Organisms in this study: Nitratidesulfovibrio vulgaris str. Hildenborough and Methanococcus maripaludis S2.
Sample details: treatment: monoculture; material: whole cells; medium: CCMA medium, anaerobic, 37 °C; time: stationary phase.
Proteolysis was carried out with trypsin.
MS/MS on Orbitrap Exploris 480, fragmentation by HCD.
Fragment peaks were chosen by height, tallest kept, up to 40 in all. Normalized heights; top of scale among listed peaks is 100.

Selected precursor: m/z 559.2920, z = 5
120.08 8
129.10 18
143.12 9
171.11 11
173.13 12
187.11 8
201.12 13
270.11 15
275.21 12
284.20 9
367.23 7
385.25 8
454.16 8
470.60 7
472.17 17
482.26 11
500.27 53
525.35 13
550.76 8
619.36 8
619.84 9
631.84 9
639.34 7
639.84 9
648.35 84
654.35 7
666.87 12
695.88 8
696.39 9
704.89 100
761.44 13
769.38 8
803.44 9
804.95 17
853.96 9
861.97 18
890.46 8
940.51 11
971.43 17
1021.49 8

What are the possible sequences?
LGLTDPGDSDVNSILGGIQHYDHLKK
Estimated probability: 99%

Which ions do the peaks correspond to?
| m/z | ion |
|---|---|
| 129.10 | y1-18 |
| 143.12 | a2 |
| 171.11 | b2 |
| 173.13 | internal SI-28 |
| 201.12 | internal SI |
| 270.11 | internal DPG |
| 275.21 | y2 |
| 284.20 | b3 |
| 367.23 | b4-18 |
| 385.25 | b4 |
| 472.17 | internal PGDSD |
| 482.26 | b5-18 |
| 500.27 | b5 |
| 525.35 | y4 |
| 619.84 | y10^2 |
| 639.34 | y11-18^2 |
| 639.84 | y11-17^2 |
| 648.35 | y11^2 |
| 654.35 | b7 |
| 695.88 | y12-18^2 |
| 696.39 | y12-18^2+i |
| 704.89 | y12^2 |
| 761.44 | y13^2 |
| 769.38 | b8 |
| 803.44 | y6 |
| 804.95 | y14^2 |
| 861.97 | y15^2 |
| 940.51 | y7 |
| 971.43 | b10 |

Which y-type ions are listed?
y2, y4, y6, y7, y10, y11, y12, y13, y14 and y15.

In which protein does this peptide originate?
DUF373 family protein (MMP1109, Q6LY82, Methanococcus maripaludis), residues 53 to 78.

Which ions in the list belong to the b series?
b2, b3, b4, b5, b7, b8 and b10.

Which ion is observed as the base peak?
The peak at m/z 704.89 belongs to y12^2, i.e. the last 12 residues (LGGIQHYDHLKK), charge 2+.